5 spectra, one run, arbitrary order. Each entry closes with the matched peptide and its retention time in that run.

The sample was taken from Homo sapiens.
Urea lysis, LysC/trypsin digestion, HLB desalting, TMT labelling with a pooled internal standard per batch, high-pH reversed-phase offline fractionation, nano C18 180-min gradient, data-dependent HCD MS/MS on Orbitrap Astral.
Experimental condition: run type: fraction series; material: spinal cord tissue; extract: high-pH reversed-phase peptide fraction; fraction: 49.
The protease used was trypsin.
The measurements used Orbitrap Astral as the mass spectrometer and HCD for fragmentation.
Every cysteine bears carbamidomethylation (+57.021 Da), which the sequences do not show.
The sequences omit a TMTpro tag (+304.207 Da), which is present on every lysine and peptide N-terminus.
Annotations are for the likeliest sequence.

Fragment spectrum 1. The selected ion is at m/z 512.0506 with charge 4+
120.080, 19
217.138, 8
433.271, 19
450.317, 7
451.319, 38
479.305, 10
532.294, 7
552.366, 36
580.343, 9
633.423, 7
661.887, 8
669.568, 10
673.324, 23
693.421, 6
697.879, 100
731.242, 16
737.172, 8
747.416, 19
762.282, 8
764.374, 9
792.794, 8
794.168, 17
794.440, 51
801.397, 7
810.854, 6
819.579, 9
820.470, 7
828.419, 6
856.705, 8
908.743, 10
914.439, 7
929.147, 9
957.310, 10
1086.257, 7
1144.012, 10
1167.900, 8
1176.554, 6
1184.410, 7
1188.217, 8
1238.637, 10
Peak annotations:
m/z 451.319: y1
m/z 552.366: y2
m/z 433.271: b1
m/z 580.343: b2
m/z 693.421: b3
m/z 697.879: b8++
m/z 747.416: b9++
m/z 633.423: y3-H2O
m/z 120.080: imm(F)
Peptide: QFLFRPWDVTK
Estimated confidence: 99%
Elution time: 11.2 minutes

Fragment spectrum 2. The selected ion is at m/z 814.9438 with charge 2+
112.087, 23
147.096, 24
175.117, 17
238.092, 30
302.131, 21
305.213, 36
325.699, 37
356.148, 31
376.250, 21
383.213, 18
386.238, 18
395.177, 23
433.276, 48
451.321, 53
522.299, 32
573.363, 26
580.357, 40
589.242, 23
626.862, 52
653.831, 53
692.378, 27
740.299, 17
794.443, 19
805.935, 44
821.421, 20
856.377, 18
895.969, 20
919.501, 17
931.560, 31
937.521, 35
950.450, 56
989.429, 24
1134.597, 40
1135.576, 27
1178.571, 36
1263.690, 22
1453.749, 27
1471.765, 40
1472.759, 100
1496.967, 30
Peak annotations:
m/z 451.321: y1
m/z 580.357: y2
m/z 937.521: y5
m/z 433.276: b1
m/z 692.378: b3
m/z 821.421: b4
m/z 950.450: b5
m/z 1178.571: b7
m/z 919.501: y5-H2O
m/z 805.935: precursor-H2O++
m/z 305.213: cleaved tag
Peptide: QCVEEVEK
Estimated confidence: 99%
Elution time: 2.7 minutes

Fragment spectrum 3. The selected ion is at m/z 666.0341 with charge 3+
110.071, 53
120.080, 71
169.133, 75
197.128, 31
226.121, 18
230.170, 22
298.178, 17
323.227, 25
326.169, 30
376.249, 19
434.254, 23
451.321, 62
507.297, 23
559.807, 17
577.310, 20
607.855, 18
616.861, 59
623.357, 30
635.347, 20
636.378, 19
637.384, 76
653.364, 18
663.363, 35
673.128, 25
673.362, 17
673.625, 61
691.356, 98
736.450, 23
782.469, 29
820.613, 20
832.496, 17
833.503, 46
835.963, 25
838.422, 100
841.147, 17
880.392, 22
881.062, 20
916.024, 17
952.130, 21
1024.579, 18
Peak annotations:
m/z 451.321: y1
m/z 637.384: y3
m/z 736.450: y4
m/z 833.503: y5
m/z 653.364: y9++
m/z 434.254: b1
m/z 691.356: b3
m/z 838.422: b4
m/z 663.363: a3
m/z 169.133: internal PV-CO
m/z 197.128: internal PV
m/z 326.169: internal PVE
m/z 120.080: imm(F)
Peptide: EQEFPVEPVGEK
Estimated confidence: 99%
Elution time: 7.1 minutes

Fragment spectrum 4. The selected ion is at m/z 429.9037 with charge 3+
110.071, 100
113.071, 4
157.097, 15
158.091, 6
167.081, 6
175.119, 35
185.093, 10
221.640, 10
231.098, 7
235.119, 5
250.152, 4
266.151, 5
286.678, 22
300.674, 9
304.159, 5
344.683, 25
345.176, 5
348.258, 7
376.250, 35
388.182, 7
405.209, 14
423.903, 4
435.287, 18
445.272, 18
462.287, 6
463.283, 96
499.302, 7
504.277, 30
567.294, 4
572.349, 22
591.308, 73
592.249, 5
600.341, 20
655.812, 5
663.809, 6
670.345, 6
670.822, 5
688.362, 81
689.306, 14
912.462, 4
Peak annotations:
m/z 175.119: y1
m/z 304.159: y2
m/z 405.209: y3
m/z 504.277: y4
m/z 591.308: y5
m/z 688.362: y6
m/z 344.683: y6++
m/z 376.250: b1
m/z 463.283: b2
m/z 600.341: b3
m/z 300.674: b3++
m/z 158.091: y1-NH3
m/z 388.182: y3-NH3
m/z 670.345: y6-H2O
m/z 445.272: b2-H2O
m/z 348.258: a1
m/z 435.287: a2
m/z 572.349: a3
m/z 423.903: precursor-H2O+++
m/z 157.097: internal PS-CO
m/z 167.081: internal PS-H2O
m/z 185.093: internal PS
m/z 231.098: internal TE
m/z 235.119: internal HP
m/z 110.071: imm(H)
Peptide: ASHPSVTER
Estimated confidence: 99%
Elution time: 1.4 minutes

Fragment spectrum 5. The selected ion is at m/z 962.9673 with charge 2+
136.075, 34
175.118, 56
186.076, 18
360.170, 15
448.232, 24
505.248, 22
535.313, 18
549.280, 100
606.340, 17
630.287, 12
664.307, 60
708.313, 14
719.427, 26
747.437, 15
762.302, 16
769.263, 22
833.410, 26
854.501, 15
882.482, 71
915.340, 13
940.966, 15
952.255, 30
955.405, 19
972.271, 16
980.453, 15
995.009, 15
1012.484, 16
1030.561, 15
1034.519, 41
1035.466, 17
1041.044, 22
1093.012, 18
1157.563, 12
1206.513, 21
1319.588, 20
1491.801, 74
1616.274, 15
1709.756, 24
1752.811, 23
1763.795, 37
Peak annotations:
m/z 175.118: y1
m/z 448.232: y4
m/z 549.280: y5
m/z 664.307: y6
m/z 1206.513: y10
m/z 1319.588: y11
m/z 606.340: b3
m/z 719.427: b4
m/z 882.482: b5
m/z 360.170: y3-NH3
m/z 762.302: y7-NH3
m/z 136.075: imm(Y)
Peptide: TEALYYTDDTAMAR
Estimated confidence: 99%
Elution time: 6.0 minutes